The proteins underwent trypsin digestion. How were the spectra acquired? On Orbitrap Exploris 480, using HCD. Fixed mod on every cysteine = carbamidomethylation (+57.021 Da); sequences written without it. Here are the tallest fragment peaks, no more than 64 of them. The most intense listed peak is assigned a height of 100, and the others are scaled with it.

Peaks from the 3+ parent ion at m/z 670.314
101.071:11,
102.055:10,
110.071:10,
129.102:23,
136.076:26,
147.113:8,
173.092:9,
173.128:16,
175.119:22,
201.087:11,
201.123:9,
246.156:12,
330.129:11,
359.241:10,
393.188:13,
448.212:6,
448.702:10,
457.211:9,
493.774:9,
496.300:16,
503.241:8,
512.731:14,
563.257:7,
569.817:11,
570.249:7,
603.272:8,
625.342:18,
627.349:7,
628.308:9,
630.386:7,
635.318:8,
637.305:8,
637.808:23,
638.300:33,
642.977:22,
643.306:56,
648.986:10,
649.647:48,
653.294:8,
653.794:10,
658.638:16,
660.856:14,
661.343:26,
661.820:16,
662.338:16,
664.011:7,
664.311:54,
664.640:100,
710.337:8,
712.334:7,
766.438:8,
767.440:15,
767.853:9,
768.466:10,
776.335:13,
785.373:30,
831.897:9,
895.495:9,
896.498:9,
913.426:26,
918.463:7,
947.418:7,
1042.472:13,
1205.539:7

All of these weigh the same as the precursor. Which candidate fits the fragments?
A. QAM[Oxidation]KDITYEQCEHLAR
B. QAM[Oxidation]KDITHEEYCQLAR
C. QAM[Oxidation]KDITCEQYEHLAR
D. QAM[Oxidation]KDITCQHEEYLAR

A, namely QAM[Oxidation]KDITYEQCEHLAR. b and y ions with a match: 16 for A, 9 for B, 11 for C and 9 for D.

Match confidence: 99%
Fragment ions: a1 101.071 | imm(E) 102.055 | imm(H) 110.071 | imm(Y) 136.076 | y1 175.119 | y2 246.156 | y3 359.241 | y6^2 393.188 | y7-H2O^2 448.212 | y7-NH3^2 448.702 | y7^2 457.211 | y4 496.300 | y8-H2O^2 512.731 | y9^2 603.272 | y5 625.342 | y10^2 653.794 | precursor-H2O^3 664.311 | precursor-NH3^3 664.640 | y11^2 710.337 | y12^2 767.853 | y6 785.373 | y13^2 831.897 | y7 913.426 | y8 1042.472 | y9 1205.539